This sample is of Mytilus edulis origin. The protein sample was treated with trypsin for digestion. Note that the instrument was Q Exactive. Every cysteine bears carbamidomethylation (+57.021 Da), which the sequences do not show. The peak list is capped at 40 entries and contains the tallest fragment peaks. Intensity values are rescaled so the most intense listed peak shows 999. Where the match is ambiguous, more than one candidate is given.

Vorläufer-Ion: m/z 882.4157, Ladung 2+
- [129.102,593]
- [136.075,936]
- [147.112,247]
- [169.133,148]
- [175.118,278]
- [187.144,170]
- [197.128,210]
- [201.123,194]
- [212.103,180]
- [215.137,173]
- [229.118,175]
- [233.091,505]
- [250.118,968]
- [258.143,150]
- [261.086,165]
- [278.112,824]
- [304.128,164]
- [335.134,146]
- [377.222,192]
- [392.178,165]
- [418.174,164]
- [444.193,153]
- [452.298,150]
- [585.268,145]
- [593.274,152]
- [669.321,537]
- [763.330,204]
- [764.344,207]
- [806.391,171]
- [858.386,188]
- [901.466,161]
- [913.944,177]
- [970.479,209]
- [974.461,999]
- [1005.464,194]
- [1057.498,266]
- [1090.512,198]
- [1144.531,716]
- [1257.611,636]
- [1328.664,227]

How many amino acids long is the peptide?
Length: 16 residues.

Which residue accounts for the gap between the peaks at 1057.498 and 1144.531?
The gap amounts to 87.033; the matching residue is serine (S) at residue mass 87.032.

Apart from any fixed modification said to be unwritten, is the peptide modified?
No, none to report.

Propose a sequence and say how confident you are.
NYGTALSSGMIYEVMK, high, 90%

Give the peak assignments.
147.11: y1; 377.22: y3; 669.32: y5; 970.48: y8; 1057.50: y9; 1144.53: y10; 1257.61: y11; 1328.66: y12; 278.11: b2; 335.13: b3; 129.10: y1-H2O; 261.09: b2-NH3; 418.17: b4-H2O; 250.12: a2; 201.12: int(LS); 229.12: int(EV); 392.18: int(YEV); 136.08: imm. Y